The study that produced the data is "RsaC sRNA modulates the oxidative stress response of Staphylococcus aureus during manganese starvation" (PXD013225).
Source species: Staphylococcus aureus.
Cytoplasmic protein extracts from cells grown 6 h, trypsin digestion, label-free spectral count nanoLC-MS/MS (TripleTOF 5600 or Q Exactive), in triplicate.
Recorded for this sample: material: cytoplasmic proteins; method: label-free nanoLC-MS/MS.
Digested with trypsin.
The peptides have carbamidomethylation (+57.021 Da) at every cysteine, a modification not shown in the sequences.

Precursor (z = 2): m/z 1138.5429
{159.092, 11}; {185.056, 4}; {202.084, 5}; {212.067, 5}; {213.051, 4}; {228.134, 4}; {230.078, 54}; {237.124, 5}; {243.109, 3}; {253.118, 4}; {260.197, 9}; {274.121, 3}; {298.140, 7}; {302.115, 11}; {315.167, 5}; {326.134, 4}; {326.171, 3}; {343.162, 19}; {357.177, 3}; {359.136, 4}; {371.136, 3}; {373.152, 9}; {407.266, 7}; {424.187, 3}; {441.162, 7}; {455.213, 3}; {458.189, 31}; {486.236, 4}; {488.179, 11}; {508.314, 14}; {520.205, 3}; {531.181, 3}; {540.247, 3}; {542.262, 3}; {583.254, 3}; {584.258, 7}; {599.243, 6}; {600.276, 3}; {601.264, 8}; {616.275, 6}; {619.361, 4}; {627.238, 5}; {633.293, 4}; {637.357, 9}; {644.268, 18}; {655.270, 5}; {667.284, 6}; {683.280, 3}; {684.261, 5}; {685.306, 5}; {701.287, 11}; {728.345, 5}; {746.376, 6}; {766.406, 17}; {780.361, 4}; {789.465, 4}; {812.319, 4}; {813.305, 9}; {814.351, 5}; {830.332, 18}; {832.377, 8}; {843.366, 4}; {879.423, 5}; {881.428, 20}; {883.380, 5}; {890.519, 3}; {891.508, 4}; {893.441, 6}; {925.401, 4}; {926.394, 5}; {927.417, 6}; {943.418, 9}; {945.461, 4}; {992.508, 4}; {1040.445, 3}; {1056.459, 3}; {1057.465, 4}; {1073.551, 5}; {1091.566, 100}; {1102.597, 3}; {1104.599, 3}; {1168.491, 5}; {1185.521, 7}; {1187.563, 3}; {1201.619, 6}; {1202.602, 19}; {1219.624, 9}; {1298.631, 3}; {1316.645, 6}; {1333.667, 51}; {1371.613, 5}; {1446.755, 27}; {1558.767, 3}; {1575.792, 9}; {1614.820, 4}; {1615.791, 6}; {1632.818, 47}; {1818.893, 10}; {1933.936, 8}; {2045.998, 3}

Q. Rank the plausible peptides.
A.
1. DNIDWGEINQPIDEETFLK (confident)

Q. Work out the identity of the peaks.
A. 159.092 = W immonium | 202.084 = a(2)+ | 212.067 = b(2)-H2O+ | 213.051 = b(2)-NH3+ | 228.134 = internal NI | 230.078 = b(2)+ | 243.109 = internal NQ | 260.197 = y(2)+ | 274.121 = internal DW-CO | 302.115 = internal DW | 315.167 = a(3)+ | 326.134 = b(3)-NH3+ | 326.171 = internal PID | 343.162 = b(3)+ | 357.177 = internal EIN | 359.136 = internal DWG | 373.152 = internal WGE | 407.266 = y(3)+ | 441.162 = b(4)-NH3+ | 455.213 = internal PIDE | 458.189 = b(4)+ | 486.236 = internal WGEI | 488.179 = internal DWGE | 508.314 = y(4)+ | 584.258 = internal PIDEE | 616.275 = a(5)+ | 627.238 = b(5)-NH3+ | 637.357 = y(5)+ | 644.268 = b(5)+ | 683.280 = b(6)-H2O+ | 684.261 = b(6)-NH3+ | 685.306 = internal PIDEET | 701.287 = b(6)+ | 766.406 = y(6)+ | 812.319 = b(7)-H2O+ | 813.305 = b(7)-NH3+ | 830.332 = b(7)+ | 881.428 = y(7)+ | 925.401 = b(8)-H2O+ | 926.394 = b(8)-NH3+ | 943.418 = b(8)+ | 1057.465 = b(9)+ | 1073.551 = y(9)-H2O+ | 1091.566 = y(9)+ | 1168.491 = b(10)-NH3+ | 1185.521 = b(10)+ | 1201.619 = y(10)-H2O+ | 1202.602 = y(10)-NH3+ | 1219.624 = y(10)+ | 1316.645 = y(11)-NH3+ | 1333.667 = y(11)+ | 1446.755 = y(12)+ | 1558.767 = y(13)-NH3+ | 1575.792 = y(13)+ | 1615.791 = y(14)-NH3+ | 1632.818 = y(14)+ | 1818.893 = y(15)+ | 1933.936 = y(16)+

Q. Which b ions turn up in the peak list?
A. b2, b3, b4, b5, b6, b7, b8, b9 and b10.